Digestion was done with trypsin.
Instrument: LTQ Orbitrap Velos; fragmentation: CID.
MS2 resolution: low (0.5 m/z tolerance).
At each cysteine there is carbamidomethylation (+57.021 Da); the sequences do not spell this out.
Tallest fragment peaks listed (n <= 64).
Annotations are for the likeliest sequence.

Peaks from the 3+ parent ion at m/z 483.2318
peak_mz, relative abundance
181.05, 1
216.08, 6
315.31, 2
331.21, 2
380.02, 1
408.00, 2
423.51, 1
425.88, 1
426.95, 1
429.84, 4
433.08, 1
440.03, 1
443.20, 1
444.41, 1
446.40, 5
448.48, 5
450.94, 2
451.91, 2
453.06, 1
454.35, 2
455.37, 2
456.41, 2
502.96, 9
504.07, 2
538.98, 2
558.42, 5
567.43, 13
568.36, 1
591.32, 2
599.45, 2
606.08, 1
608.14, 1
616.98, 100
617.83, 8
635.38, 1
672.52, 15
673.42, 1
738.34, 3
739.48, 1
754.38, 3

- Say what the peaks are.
  - 446.40: y7 2+
- 502.96: y8 2+
- 558.42: y9-H2O 2+
- 567.43: y9 2+
- 616.98: y10 2+
- 754.38: y6

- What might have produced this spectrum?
  SQVEIHYDQNSK
Conf.: confident
Competing matches: n/a

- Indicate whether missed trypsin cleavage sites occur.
  The peptide contains none.

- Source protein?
  Methionine adenosyltransferase (metK, Q600K5, Mesomycoplasma hyopneumoniae), residues 160 to 171.

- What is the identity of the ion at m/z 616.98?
  You are looking at y10 2+ at m/z 616.98, which corresponds to the last 10 residues (VEIHYDQNSK), charge 2+.

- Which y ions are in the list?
  y6, y7, y8, y9 and y10.